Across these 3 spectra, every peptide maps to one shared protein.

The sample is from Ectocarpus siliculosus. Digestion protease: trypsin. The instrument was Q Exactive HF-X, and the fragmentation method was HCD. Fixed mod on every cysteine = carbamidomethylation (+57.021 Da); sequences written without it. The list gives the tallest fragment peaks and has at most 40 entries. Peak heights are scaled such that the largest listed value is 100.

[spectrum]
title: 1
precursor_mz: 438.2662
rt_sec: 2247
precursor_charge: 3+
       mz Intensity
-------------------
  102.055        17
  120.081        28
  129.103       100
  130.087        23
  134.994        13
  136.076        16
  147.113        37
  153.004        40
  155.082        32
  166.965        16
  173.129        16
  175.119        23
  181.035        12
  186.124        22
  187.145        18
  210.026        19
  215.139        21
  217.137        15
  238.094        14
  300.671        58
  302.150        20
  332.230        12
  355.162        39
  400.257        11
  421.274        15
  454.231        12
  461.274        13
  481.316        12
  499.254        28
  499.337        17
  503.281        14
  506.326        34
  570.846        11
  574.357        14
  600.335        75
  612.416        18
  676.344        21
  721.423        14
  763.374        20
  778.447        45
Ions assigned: 147.113 (y1), 503.281 (y4), 600.335 (y5), 300.671 (y5^2), 186.124 (b2), 400.257 (b4), 612.416 (b6), 129.103 (y1-H2O), 130.087 (y1-NH3), 481.316 (b5-H2O), 461.274 (b9-H2O^2), 355.162 (int. PEQ), 454.231 (int. PEQV), 102.055 (immonium E)
Candidates:
* GKTIVLTPEQVK - secure

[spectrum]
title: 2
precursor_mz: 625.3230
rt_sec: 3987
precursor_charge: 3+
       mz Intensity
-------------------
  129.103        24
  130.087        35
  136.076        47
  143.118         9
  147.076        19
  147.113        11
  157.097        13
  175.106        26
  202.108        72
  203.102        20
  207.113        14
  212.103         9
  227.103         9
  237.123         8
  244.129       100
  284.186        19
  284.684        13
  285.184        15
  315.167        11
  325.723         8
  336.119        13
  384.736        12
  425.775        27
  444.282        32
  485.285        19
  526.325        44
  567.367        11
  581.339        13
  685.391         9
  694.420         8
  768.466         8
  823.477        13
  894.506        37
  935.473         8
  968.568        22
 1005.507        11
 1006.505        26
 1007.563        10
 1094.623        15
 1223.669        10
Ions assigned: 147.113 (y1), 444.282 (y4), 581.339 (y5), 694.420 (y6), 823.477 (y7), 894.506 (y8), 1094.623 (y10), 1223.669 (y11), 203.102 (b2), 129.103 (y1-H2O), 130.087 (y1-NH3), 175.106 (a2), 336.119 (int. YDG), 136.076 (immonium Y)
Candidates:
* TTYDGLESIAEIHPSIK - secure

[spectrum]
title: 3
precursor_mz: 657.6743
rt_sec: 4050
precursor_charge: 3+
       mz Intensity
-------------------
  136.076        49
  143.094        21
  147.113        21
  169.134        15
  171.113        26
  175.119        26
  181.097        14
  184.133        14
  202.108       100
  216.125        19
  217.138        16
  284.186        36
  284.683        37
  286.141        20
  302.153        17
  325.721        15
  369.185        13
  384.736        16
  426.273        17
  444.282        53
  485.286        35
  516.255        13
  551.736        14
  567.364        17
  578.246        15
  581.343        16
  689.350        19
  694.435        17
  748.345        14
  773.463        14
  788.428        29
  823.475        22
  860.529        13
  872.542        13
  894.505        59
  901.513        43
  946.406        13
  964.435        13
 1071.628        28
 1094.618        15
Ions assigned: 147.113 (y1), 444.282 (y4), 581.343 (y5), 694.435 (y6), 823.475 (y7), 894.505 (y8), 1094.618 (y10), 578.246 (b5), 748.345 (b7), 964.435 (b9), 426.273 (y4-H2O), 181.097 (b2-H2O), 946.406 (b9-H2O), 171.113 (a2), 286.141 (int. DGL), 136.076 (immonium Y)
Candidates:
* PTTYDGLESIAEIHPSIK - secure

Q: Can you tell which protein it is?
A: Photosystem II extrinsic protein V (psbV, D1J771).

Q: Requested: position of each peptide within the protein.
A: GKTIVLTPEQVK (40-51), PTTYDGLESIAEIHPSIK (103-120), TTYDGLESIAEIHPSIK (104-120).

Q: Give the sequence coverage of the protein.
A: In residues: 30 of 161, or 19%.